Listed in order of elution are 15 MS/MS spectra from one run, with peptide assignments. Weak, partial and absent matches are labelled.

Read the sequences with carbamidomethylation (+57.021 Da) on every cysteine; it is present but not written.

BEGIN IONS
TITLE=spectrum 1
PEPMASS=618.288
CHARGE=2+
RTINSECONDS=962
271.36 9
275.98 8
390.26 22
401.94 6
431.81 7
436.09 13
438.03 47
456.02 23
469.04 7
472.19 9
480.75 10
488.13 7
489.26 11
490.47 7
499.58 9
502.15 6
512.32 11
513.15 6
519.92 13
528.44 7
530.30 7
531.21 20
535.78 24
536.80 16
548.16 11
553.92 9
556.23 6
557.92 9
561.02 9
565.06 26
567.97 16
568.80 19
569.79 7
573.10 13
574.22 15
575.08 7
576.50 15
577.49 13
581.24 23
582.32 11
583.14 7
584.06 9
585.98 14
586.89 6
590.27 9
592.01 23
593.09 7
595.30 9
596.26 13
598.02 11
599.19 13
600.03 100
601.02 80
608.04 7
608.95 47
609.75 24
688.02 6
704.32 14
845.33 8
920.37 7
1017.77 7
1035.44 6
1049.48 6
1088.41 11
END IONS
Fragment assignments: 390.26 is y_3 +TNR, 489.26 is y_4 +V, 576.50 is y_5 +S, 704.32 is y_6 +Q, 920.37 is y_8 +SE, 1049.48 is y_9 +E, 531.21 is b_5, 845.33 is b_8 +QSV, 472.19 is y_4-17, 608.95 is precursor-18^2
Best hit: GQESEQSVTNR as its M+1 isotope
Match confidence: confident, 99%
Matched intensity: 17%
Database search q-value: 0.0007
Observed mass: 1234.561 Da (M+1 peak)

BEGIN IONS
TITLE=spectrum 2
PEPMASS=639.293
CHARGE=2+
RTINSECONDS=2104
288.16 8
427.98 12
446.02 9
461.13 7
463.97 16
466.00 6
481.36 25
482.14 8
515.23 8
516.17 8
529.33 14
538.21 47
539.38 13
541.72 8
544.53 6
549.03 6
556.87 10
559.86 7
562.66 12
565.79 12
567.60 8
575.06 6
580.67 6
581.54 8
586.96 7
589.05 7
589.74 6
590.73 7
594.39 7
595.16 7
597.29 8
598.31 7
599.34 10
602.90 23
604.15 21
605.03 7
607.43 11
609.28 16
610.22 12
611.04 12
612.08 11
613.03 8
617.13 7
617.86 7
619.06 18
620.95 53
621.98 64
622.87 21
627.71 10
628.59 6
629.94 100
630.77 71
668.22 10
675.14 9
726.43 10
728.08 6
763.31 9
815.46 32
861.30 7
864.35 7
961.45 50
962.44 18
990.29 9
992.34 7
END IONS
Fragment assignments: 288.16 is y_2 +LR, 516.17 is y_4 +VE, 763.31 is y_6 +CS, 864.35 is y_7 +T, 961.45 is y_8 +P, 481.36 is y_8^2, 538.21 is y_9^2 +N, 515.23 is b_5, 675.14 is b_6 +C, 861.30 is b_8 +SV, 990.29 is b_9 +E, 629.94 is precursor-18^2, 962.44 is y_8 13C
Best hit: DSNPTCSVELR
Match confidence: confident, 99%
Matched intensity: 31%
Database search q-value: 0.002
Observed mass: 1276.571 Da

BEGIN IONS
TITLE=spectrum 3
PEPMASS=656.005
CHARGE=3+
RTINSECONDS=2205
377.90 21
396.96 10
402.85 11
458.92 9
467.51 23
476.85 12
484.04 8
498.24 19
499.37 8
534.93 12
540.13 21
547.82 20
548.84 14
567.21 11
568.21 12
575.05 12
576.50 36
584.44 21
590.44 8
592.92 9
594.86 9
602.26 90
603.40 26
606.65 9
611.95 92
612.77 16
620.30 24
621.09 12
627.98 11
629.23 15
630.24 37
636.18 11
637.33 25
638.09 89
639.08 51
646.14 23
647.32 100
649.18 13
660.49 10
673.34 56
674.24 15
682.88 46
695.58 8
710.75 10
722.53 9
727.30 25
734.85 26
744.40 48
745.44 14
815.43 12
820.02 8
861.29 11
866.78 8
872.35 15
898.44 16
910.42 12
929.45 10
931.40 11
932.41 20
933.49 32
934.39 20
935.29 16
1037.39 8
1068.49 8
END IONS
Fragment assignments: 602.26 is y_6, 673.34 is y_7 +A, 744.40 is y_8 +A, 815.43 is y_9 +A, 872.35 is y_10 +G, 929.45 is y_11 +G, 620.30 is y_15^2, 734.85 is y_18^2 +SAA, 820.02 is y_20^2 +AV, 898.44 is y_22^2 +GV, 498.24 is b_7, 727.30 is b_10 +SAA, 547.82 is b_15^2, 576.50 is b_16^2 +G, 611.95 is b_17^2 +A, 647.32 is b_18^2 +A, 682.88 is b_19^2 +A, 910.42 is b_24^2, 722.53 is b_20-18^2, 499.37 is b_7 13C, 603.40 is y_6 13C, 674.24 is y_7 13C, 745.44 is y_8 13C
Best hit: GGGGVAVSAAAPAAGGAAAPAAESK
Match confidence: probable, 90%
Matched intensity: 51%
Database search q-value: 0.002
Observed mass: 1964.993 Da

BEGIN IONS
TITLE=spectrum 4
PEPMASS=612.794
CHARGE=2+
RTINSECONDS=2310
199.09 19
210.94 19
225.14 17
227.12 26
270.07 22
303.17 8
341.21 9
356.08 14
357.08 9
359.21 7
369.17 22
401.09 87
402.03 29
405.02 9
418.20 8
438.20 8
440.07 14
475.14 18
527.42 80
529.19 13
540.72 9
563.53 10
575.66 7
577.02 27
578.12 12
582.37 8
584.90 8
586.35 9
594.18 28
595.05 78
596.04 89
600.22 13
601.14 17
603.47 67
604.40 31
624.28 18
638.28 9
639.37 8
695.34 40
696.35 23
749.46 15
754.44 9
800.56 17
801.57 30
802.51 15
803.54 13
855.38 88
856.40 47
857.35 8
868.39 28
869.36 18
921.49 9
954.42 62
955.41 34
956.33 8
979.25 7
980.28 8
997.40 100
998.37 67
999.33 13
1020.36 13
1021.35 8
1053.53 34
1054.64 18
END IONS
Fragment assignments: 624.28 is y_6, 868.39 is y_8 +DE, 997.40 is y_9 +E, 227.12 is b_2 +LI, 356.08 is b_3 +E, 600.22 is b_5 +DE, 979.25 is y_9-18, 980.28 is y_9-17, 582.37 is b_5-18, 754.44 is b_7-18, 199.09 is a_2, 603.47 is precursor-18^2, 869.36 is y_8 13C, 998.37 is y_9 13C
Best hit: LIEDEGDSFAK as its M+1 isotope
Match confidence: possible, 40%
Observed mass: 1223.573 Da (M+1 peak)

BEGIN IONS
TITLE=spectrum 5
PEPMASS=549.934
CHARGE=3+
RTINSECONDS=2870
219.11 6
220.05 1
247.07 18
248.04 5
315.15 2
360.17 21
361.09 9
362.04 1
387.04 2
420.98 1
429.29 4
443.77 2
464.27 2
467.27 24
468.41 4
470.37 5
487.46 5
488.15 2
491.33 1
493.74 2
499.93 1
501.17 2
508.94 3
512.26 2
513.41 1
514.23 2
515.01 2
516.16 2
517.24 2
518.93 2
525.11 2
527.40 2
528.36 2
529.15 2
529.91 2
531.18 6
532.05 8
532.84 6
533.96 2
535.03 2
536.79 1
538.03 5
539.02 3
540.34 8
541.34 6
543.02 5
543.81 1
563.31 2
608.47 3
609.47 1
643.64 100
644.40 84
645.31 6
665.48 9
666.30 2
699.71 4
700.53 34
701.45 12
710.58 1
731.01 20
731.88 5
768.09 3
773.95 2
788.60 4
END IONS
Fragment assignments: 487.46 is y_9^2, 608.47 is y_11^2 +IE, 665.48 is y_12^2 +N, 731.01 is y_13^2 +M, 788.60 is y_14^2 +D
Best hit: ADMNIESHDAVFAVK as its M+1 isotope
Match confidence: probable, 90%
Matched intensity: 9%
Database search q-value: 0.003
Observed mass: 1646.780 Da (M+1 peak)

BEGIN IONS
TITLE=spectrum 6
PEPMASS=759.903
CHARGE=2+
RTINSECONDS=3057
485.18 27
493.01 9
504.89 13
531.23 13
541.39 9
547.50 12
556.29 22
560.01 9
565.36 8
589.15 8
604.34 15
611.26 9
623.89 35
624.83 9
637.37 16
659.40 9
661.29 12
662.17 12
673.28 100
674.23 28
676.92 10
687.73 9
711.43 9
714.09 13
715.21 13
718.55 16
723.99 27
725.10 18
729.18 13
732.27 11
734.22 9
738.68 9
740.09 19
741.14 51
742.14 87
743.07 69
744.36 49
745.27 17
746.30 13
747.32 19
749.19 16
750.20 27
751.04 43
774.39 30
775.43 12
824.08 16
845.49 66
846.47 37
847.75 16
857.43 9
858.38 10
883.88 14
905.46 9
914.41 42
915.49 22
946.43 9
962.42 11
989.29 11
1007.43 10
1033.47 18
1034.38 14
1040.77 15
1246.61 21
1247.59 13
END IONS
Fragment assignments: 673.28 is y_6, 744.36 is y_7 +A, 857.43 is y_8 +L, 914.41 is y_9 +G, 604.34 is b_5, 661.29 is b_6 +G, 774.39 is b_7 +L, 845.49 is b_8 +A, 674.23 is y_6 13C, 745.27 is y_7 13C, 775.43 is b_7 13C, 846.47 is b_8 13C, 915.49 is y_9 13C
Best hit: VLEYVGLAPEGSQR as its M+1 isotope
Match confidence: likely, 80%
Observed mass: 1517.791 Da (M+1 peak)

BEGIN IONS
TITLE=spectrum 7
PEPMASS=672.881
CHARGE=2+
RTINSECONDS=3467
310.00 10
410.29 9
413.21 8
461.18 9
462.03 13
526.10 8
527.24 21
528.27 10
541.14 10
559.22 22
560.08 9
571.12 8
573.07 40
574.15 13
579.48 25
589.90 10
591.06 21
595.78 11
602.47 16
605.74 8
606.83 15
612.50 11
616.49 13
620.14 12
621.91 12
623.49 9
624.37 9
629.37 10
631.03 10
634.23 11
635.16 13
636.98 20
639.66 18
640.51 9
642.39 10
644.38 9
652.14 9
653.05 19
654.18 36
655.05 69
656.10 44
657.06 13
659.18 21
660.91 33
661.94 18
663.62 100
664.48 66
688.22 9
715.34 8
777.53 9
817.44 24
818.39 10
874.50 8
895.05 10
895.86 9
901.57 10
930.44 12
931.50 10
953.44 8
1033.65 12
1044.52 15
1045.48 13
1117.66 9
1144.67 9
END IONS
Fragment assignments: 688.22 is y_6, 817.44 is y_7 +E, 930.44 is y_8 +L, 1044.52 is y_9 +N, 579.48 is y_10^2 +L, 527.24 is b_5, 663.62 is precursor-18^2, 528.27 is b_5 13C, 818.39 is y_7 13C
Best hit: VSLNLENNILSK as its M+1 isotope
Match confidence: probable, 85%
Matched intensity: 21%
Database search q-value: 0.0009
Observed mass: 1343.747 Da (M+1 peak)

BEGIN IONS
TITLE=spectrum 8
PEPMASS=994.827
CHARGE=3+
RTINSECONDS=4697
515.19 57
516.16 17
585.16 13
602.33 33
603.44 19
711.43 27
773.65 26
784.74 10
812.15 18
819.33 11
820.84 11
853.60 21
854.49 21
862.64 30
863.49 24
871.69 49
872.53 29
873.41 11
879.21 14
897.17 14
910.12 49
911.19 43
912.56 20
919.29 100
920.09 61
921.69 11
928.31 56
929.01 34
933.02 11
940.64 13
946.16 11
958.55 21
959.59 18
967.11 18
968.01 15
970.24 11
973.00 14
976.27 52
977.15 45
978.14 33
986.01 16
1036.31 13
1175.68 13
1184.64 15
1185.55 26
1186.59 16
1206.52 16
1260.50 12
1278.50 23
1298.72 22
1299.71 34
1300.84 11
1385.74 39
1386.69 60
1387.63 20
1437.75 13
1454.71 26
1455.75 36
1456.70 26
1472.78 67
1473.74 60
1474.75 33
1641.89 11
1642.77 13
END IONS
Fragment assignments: none made
Best hit: unknown
Observed mass: 2981.459 Da

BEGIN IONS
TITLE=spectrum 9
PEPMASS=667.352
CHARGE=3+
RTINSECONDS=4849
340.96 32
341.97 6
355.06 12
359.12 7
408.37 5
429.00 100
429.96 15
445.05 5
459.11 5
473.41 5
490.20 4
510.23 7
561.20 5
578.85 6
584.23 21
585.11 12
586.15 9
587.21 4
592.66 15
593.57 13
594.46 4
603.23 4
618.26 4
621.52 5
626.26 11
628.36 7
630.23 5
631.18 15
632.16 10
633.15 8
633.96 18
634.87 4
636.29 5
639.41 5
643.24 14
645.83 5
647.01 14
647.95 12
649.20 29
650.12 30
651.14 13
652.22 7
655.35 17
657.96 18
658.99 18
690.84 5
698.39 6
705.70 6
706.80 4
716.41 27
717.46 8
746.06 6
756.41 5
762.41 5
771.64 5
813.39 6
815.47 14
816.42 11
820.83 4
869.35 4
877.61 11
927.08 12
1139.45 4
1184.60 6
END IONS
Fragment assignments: 716.41 is y_6, 815.47 is y_7 +V, 408.37 is y_7^2, 645.83 is y_11^2, 355.06 is b_6^2, 1184.60 is b_10, 592.66 is b_10^2, 771.64 is b_13^2 +VEE, 820.83 is b_14^2 +V, 877.61 is b_15^2 +L, 927.08 is b_16^2 +V, 584.23 is b_10-17^2 or b_10-18^2, 717.46 is y_6 13C
Best hit: ELTHLDVDNFVEEVLVK as its M+1 isotope
Match confidence: confident, 99%
Matched intensity: 20%
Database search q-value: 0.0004
Observed mass: 1999.034 Da (M+1 peak)

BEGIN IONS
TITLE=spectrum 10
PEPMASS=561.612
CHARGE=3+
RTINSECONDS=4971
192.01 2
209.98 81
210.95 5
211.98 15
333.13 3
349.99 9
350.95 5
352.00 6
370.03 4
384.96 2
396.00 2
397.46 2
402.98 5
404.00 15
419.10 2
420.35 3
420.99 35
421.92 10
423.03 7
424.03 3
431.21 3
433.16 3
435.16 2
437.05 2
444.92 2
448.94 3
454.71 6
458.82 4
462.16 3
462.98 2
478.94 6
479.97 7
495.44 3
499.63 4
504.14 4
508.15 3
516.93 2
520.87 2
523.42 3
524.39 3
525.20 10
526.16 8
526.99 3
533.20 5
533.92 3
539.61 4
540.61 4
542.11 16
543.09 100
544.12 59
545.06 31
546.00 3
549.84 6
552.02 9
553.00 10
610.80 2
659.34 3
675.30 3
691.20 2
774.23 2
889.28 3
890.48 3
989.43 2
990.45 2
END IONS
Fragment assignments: 333.13 is y_3 +TGR, 462.16 is y_4 +E, 533.20 is y_5 +A, 454.71 is y_8^2 +DLM(+15.99), 552.02 is y_10-18^2
Best hit: NFNSVLVDLM(+15.99)AETGR as its M+1 isotope
Match confidence: confident, 98%
Matched intensity: 4%
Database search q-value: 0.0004
Observed mass: 1681.814 Da (M+1 peak)

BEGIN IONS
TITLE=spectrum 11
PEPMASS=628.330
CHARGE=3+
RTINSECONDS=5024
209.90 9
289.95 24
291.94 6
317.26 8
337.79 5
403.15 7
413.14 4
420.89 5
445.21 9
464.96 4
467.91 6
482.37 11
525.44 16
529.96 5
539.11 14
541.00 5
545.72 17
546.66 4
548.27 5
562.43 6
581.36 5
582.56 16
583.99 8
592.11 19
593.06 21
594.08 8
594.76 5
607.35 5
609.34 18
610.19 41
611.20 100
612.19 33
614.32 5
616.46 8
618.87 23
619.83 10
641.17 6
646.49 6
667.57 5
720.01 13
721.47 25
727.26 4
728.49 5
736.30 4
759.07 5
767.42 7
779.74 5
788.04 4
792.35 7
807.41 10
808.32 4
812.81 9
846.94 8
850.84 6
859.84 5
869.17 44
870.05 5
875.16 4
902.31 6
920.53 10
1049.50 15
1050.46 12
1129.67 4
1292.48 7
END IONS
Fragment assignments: 317.26 is y_3 +GIK, 445.21 is y_4 +Q, 592.11 is y_5 +F, 721.47 is y_6 +E, 482.37 is y_8^2 +EL, 539.11 is y_9^2 +L, 607.35 is b_5, 807.41 is b_7 +TV, 920.53 is b_8 +L, 1049.50 is b_9 +E, 525.44 is b_9^2, 646.49 is b_11^2 +LE, 720.01 is b_12^2 +F, 812.81 is b_14^2 +QG, 869.17 is b_15^2 +I, 808.32 is b_7 13C, 1050.46 is b_9 13C
Best hit: YSLQDTVLELEFQGIK
Match confidence: probable, 90%
Matched intensity: 31%
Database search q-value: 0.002
Observed mass: 1881.968 Da

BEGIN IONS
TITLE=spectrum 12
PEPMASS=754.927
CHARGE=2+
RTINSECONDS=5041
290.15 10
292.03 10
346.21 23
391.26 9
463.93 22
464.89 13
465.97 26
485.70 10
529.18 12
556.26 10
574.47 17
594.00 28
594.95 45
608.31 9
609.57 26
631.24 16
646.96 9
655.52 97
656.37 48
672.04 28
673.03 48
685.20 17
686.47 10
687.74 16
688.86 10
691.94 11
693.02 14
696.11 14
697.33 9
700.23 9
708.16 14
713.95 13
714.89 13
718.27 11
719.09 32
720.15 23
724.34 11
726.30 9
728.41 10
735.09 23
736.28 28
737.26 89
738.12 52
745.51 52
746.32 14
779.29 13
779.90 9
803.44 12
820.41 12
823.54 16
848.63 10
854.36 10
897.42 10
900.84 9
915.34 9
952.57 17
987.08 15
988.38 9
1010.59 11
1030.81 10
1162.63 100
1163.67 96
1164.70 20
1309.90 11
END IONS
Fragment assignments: 724.34 is y_6, 823.54 is y_7 +V, 952.57 is y_8 +E, 1162.63 is y_10 +PL, 1309.90 is y_11 +M(+15.99), 655.52 is y_11^2, 346.21 is b_3 +VVM(+15.99), 556.26 is b_5 +PL, 685.20 is b_6 +E, 897.42 is b_8 +VI, 1010.59 is b_9 +L, 745.51 is precursor-18^2
Best hit: VVM(+15.99)PLEVILTSYK as its M+1 isotope
Match confidence: confident, 99%
Matched intensity: 26%
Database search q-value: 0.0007
Observed mass: 1507.839 Da (M+1 peak)

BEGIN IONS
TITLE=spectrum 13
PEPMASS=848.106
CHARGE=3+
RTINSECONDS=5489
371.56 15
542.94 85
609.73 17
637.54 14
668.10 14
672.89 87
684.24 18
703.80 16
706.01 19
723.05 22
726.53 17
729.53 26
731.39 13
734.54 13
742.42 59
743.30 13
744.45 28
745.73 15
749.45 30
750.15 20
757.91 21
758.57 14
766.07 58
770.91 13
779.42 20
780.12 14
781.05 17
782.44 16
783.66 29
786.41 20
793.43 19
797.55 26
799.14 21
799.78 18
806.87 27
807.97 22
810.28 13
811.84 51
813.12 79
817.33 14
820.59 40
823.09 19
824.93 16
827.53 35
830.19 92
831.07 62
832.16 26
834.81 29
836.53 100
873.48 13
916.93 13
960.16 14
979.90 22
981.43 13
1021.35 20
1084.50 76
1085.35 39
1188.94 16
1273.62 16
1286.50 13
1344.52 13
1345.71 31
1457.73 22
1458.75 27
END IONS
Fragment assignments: 742.42 is y_7, 873.48 is y_8 +M, 1084.50 is y_11 +PGG, 542.94 is y_11^2, 1273.62 is b_12, 637.54 is b_12^2, 1344.52 is b_13 +A, 672.89 is b_13^2, 1457.73 is b_14 +L, 729.53 is b_14^2, 806.87 is b_16^2 +PG, 834.81 is b_17^2 +G, 1021.35 is b_21^2, 743.30 is y_7 13C, 1085.35 is y_11 13C
Best hit: VADLEGEAFDLIALPGGMPGSVNLR as its M+1 isotope
Match confidence: possible, 60%
Observed mass: 2541.296 Da (M+1 peak)

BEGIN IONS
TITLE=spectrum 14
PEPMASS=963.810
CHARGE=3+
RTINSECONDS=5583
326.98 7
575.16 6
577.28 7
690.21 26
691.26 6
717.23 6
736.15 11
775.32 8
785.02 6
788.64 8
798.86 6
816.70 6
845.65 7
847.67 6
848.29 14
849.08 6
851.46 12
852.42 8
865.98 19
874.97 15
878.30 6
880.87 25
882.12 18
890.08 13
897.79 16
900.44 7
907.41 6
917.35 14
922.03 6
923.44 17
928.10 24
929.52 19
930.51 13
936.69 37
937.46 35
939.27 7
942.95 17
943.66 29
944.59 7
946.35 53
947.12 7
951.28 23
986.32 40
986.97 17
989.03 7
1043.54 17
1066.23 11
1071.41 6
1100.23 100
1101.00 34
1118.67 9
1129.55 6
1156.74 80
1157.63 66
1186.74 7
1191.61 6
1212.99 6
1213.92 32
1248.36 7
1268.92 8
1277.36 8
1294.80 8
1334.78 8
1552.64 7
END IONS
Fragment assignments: 986.32 is y_17^2, 1100.23 is y_19^2 +NL, 1156.74 is y_20^2 +L, 1212.99 is y_21^2 +L, 1277.36 is y_22^2 +Q, 1334.78 is y_23^2 +D, 890.08 is y_23^3, 577.28 is b_5, 690.21 is b_6 +L, 917.35 is b_8 +NL, 928.10 is y_16-18^2, 900.44 is b_8-17, 880.87 is y_15^2 or b_16^2, 691.26 is b_6 13C
Best hit: GYDQLLNLVLDEAVESEREQDDPLK as its M+1 isotope
Match confidence: probable, 90%
Matched intensity: 34%
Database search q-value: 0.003
Observed mass: 2888.408 Da (M+1 peak)

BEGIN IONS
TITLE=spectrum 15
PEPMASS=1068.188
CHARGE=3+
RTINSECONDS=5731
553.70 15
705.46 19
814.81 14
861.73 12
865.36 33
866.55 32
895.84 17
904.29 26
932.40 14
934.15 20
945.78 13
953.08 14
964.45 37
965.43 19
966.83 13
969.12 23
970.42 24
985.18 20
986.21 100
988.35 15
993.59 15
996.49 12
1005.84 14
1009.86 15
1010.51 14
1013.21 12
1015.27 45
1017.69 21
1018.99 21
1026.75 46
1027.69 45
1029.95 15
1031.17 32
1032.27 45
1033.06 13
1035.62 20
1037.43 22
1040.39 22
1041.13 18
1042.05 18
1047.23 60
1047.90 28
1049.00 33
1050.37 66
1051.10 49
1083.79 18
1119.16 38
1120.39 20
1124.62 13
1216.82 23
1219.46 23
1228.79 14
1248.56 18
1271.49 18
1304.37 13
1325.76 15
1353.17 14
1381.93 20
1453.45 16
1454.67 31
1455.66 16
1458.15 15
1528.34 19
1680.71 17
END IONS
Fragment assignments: 705.46 is y_6, 865.36 is y_7 +C, 964.45 is y_8 +V, 1035.62 is y_9 +A, 970.42 is b_9, 1453.45 is b_13, 1680.71 is b_16 +GGL, 934.15 is b_18^2 +AD, 1047.90 is b_20^2 +LD, 1083.79 is b_21^2 +A, 1119.16 is b_22^2 +A, 1248.56 is b_24^2 +VC, 965.43 is y_8 13C
Best hit: IGVPANEECCPLLGGLADLDAAVCLCTAIK as its M+2 isotope
Match confidence: probable, 90%
Matched intensity: 20%
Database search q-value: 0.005
Observed mass: 3201.542 Da (M+2 peak)

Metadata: Digestion of the proteins employed trypsin. Fragmentation method: CID. Expect fragment mass errors of up to 0.5 m/z.